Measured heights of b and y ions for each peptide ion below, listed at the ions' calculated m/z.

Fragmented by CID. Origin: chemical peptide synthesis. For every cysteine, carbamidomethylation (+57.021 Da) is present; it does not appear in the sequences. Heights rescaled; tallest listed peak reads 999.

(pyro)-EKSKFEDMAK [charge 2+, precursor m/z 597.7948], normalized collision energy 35
218.15	130	y2
240.13	210	b2
327.17	100	b3
349.19	839	y3
370.67	10	y6++
423.70	10	b7++
434.72	20	y7++
455.26	280	b4
464.22	380	y4
478.23	180	y8++
489.22	30	b8++
524.74	70	b9++
542.28	20	y9++
593.26	20	y5
602.33	50	b5
731.37	250	b6
740.33	999	y6
846.40	989	b7
868.42	180	y7
955.46	310	y8
977.44	190	b8
1048.48	500	b9

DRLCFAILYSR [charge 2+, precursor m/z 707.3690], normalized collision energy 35
272.14	10	b2
425.21	20	y3
538.30	30	y4
571.80	10	y9++
649.86	999	y10++
651.38	50	y5
692.32	10	b5
722.42	40	y6
763.36	20	b6
869.49	50	y7
876.44	60	b7
989.52	70	b8
1029.52	50	y8
1142.60	60	y9
1152.59	30	b9
1239.62	30	b10

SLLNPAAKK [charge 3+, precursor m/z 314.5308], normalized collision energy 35
173.63	20	y3++
201.12	160	b2
346.24	20	y3
371.23	999	y7++
428.25	30	b4
514.33	30	y5

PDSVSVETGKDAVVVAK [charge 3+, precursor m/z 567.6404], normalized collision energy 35
213.09	100	b2
218.15	30	y2
300.12	60	b3
317.22	30	y3
399.19	30	b4
415.26	20	y8++
416.29	30	y4
443.77	20	y9++
486.22	20	b5
494.30	230	y10++
500.75	30	b10++
515.36	30	y5
558.82	160	y11++
585.29	30	b6
586.39	50	y6
593.78	30	b12++
608.35	70	y12++
643.32	40	b13++
651.87	589	y13++
692.85	30	b14++
701.42	260	y7
714.33	40	b7
742.39	20	b15++
744.92	999	y15++
777.90	50	b16++
802.43	619	y16++
829.51	20	y8
886.54	30	y9
987.58	40	y10
1116.63	20	y11

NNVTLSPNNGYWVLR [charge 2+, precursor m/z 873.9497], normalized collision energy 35
288.20	37	y2
328.16	148	b3
387.27	37	y3
429.21	49	b4
542.29	86	b5
573.35	123	y4
603.31	12	y10++
629.33	222	b6
659.85	37	y11++
710.37	62	y12++
726.38	49	b7
736.41	49	y5
759.91	197	y13++
793.44	111	y6
816.93	86	y14++
840.42	49	b8
907.48	25	y7
954.46	37	b9
1011.49	37	b10
1021.52	49	y8
1118.57	999	y9
1174.55	62	b11
1205.61	826	y10
1318.69	160	y11
1360.63	37	b12
1419.74	234	y12
1459.70	25	b13
1518.81	25	y13
1572.78	49	b14

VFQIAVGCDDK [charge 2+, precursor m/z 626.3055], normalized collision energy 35
247.14	90	b2
262.14	40	y2
375.20	330	b3
377.17	50	y3
382.67	20	y7++
488.29	220	b4
503.24	240	y9++
537.20	160	y4
559.32	390	b5
576.77	80	y10++
594.22	999	y5
658.39	609	b6
693.29	529	y6
715.41	140	b7
764.32	609	y7
875.44	50	b8
877.41	450	y8
990.47	50	b9
1005.47	280	y9
1105.50	40	b10

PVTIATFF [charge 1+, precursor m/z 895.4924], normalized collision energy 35
298.18	81	b3
411.26	162	b4
482.30	351	b5
485.24	27	y4
583.34	513	b6
598.32	108	y5
699.37	162	y6
730.41	999	b7
798.44	54	y7

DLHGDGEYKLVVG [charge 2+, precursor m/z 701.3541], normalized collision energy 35
366.18	50	b3
423.20	20	b4
508.23	30	b9++
515.36	20	y5
538.23	70	b5
564.77	240	b10++
587.30	250	y11++
595.25	30	b6
614.30	999	b11++
643.84	120	y12++
663.84	749	b12++
678.42	70	y6
724.29	80	b7
864.48	40	y8
887.35	180	b8
979.51	20	y9
1015.45	110	b9
1036.53	80	y10
1128.53	50	b10
1227.60	90	b11

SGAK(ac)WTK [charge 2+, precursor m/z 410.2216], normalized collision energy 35
145.06	290	b2
147.11	420	y1
193.61	50	b4++
216.10	280	b3
248.16	380	y2
286.64	50	b5++
302.68	30	y4++
337.17	120	b6++
338.19	749	y5++
366.71	470	y6++
386.20	420	b4
434.24	769	y3
572.28	280	b5
604.35	999	y4
673.33	440	b6
675.38	909	y5
732.40	190	y6

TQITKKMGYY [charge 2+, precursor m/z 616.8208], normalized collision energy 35
182.08	50	y1
230.11	809	b2
343.20	190	b3
345.14	110	y2
395.20	10	y6++
402.17	40	y3
416.24	10	b7++
444.25	90	b4
445.73	40	y7++
502.27	490	y8++
526.28	569	b9++
533.21	60	y4
566.30	140	y9++
572.34	50	b5
661.30	320	y5
700.44	90	b6
789.40	300	y6
831.48	150	b7
888.50	100	b8
890.44	999	y7
1003.53	919	y8
1051.56	90	b9

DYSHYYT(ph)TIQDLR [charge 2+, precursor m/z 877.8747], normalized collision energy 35
288.20	90	y2
403.23	30	y3
503.19	30	b4
531.29	50	y4
644.37	30	y5
666.25	70	b5
695.31	50	y10++
738.83	40	y11++
745.42	100	y6
820.36	260	y12++
829.32	999	b6
926.43	20	y7
1089.50	40	y8
1224.46	10	b9
1252.56	30	y9
1352.52	20	b10
1467.55	40	b11
1580.63	20	b12